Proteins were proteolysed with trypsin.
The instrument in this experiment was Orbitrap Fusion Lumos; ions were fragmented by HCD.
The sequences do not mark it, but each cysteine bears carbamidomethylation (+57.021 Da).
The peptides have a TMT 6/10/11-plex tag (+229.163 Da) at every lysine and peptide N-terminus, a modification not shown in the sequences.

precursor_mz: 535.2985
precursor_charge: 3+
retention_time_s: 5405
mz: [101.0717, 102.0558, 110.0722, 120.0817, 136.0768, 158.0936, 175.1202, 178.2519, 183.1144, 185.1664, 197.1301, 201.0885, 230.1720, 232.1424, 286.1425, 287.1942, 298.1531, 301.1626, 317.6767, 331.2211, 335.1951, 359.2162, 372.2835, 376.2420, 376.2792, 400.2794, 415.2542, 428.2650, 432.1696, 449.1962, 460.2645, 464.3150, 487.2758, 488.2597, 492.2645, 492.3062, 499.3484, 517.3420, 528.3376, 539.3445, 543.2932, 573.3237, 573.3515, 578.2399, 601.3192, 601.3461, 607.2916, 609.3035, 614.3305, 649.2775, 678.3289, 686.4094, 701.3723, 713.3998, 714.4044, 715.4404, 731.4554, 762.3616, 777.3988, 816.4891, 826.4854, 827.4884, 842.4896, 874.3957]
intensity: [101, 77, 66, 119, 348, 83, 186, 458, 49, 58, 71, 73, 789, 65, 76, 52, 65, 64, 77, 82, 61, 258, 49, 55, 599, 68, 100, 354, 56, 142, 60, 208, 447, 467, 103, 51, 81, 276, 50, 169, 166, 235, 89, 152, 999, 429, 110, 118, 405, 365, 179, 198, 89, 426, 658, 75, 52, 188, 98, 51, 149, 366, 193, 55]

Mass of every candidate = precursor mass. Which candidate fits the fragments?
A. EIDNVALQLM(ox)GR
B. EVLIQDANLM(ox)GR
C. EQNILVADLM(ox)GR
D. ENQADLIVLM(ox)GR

Chosen: C (EQNILVADLM(ox)GR). Matched ions (b and y): 5 for A, 4 for B, 11 for C and 5 for D.

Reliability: confident, 99%
Identified fragments: 101.0717 is imm(Q), 102.0558 is imm(E), 158.0936 is y1-NH3, 175.1202 is y1, 230.1720 is cleaved tag, 232.1424 is y2, 286.1425 is int VAD, 331.2211 is a1, 335.1951 is y9 3+, 359.2162 is b1, 428.2650 is y4-CH4SO, 487.2758 is b2, 492.2645 is y4, 543.2932 is y5-CH4SO, 573.3237 is a3, 601.3192 is b3, 607.2916 is y5, 614.3305 is y11-H2O 2+, 678.3289 is y6, 686.4094 is a4, 713.3998 is y7-CH4SO, 714.4044 is b4, 777.3988 is y7, 826.4854 is y8-CH4SO, 827.4884 is b5